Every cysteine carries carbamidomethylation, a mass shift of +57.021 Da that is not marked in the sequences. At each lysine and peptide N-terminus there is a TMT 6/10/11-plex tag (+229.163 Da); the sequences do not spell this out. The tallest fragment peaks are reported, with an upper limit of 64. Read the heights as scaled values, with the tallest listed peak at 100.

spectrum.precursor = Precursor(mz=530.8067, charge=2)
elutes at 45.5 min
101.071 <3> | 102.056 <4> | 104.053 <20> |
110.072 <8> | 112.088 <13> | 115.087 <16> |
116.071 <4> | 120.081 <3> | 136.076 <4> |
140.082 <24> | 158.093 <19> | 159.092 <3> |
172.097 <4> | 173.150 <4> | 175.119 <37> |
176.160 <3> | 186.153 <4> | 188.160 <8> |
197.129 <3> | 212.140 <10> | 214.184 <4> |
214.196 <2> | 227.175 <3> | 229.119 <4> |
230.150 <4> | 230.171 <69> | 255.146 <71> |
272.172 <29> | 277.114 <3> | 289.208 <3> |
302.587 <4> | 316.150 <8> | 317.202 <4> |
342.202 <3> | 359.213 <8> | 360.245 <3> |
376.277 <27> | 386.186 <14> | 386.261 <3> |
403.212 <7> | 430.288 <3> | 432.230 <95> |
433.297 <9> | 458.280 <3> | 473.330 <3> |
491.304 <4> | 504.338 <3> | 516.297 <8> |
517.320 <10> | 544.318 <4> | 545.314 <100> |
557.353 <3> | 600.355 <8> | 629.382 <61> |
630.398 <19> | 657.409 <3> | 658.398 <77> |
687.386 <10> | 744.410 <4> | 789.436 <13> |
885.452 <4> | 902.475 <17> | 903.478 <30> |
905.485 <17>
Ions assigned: 175.119 is y1; 272.172 is y2; 403.212 is y3; 516.297 is y4; 629.382 is y5; 744.410 is y6; 317.202 is b1; 432.230 is b2; 545.314 is b3; 658.398 is b4; 789.436 is b5; 158.093 is y1-NH3; 255.146 is y2-NH3; 386.186 is y3-NH3; 289.208 is a1; 517.320 is a3; 227.175 is LL internal; 229.119 is DL internal; 342.202 is DLL internal; 104.053 is Imm-M; 112.088 is Imm-R-NH3; 230.171 is cleaved tag
Possible identities:
#1 SDLLMPR [almost certain]
Chemical formula: C43[13C]4H82N11[15N]O13S
Monoisotopic mass: 1059.5950 Da
Matched intensity: 68%
Bonds covered: 6 of 6
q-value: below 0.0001
From protein: Alcohol dehydrogenase 1 (Adh1, P00329)
Protein positions: 115-121
Species: Mus musculus
Precursor neutral mass: 1059.599 Da

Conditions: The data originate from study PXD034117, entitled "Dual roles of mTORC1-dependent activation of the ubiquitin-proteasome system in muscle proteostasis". Biological source: Mus musculus. Proteins were digested with trypsin. The experiment used Q Exactive HF as its mass spectrometer.